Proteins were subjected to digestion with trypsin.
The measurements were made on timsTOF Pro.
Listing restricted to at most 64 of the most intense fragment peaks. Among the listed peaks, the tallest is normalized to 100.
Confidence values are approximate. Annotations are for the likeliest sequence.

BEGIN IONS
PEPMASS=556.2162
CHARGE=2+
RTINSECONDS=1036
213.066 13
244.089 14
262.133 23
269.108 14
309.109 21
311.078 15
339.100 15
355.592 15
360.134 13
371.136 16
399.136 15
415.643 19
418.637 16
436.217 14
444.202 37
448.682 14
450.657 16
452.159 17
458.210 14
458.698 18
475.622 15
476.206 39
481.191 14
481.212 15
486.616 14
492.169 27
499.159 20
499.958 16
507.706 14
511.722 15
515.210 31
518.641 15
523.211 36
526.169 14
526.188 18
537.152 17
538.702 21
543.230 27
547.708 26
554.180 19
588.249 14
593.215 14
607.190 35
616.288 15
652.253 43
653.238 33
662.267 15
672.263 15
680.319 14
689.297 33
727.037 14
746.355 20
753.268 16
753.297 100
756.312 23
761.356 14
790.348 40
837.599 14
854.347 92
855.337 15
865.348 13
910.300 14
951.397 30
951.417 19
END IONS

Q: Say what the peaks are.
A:
262.133  y2 +DK
523.211  y4 +NM(+15.99)
652.253  y5 +E
753.297  y6 +T
854.347  y7 +T
951.417  y8 +P
476.206  y8^2
790.348  y7-CH4SO
444.202  y8-CH4SO^2
547.708  precursor-NH3^2
492.169  TENM(+15.99) internal

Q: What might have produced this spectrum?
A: C(+57.02)PTTENM(+15.99)DK
How sure: 0.99

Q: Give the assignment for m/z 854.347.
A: m/z: 854.347 | Ion: y7 | Description: the last 7 residues (TTENMDK), charge 1+